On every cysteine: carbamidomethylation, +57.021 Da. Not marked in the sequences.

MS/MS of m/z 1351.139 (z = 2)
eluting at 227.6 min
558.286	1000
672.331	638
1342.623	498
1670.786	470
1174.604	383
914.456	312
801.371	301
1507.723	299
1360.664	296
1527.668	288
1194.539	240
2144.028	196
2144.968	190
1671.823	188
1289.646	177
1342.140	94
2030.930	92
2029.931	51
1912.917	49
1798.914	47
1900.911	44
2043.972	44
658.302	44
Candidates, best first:
#1 TAVEQEMNKYFADFLLENPNEAK: 99%
Elemental formula: C120H181N29O40S | Monoisotopic mass: 2700.2741 Da | Bond coverage: 12 of 22 | Source protein: DNA gyrase subunit B (gyrB, Q88RW6) | Protein positions: 349-371
Assigned peaks: y5 = 558.286, b6 = 658.302, y6 = 672.331, y7 = 801.371, y8 = 914.456, y10 = 1174.604, b10 = 1194.539, y11 = 1289.646, precursor-H2O²⁺ = 1342.140, precursor-NH3²⁺ = 1342.623, y12 = 1360.664, y13 = 1507.723, b13 = 1527.668, y14 = 1670.786, y15 = 1798.914, b16 = 1900.911, y16 = 1912.917, b17 = 2029.931, b17 iso1 = 2030.930, y17 = 2043.972, b18 = 2144.028

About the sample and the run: The material is from Pseudomonas putida KT2440. Experimental condition: strain: PaW85 (KT2440 isogenic); material: whole cells; genotype: truA deletion; medium: M9 glucose + casamino acids; time: mid-log phase. Proteolysis was carried out with trypsin. The measurements were made on LTQ Orbitrap XL.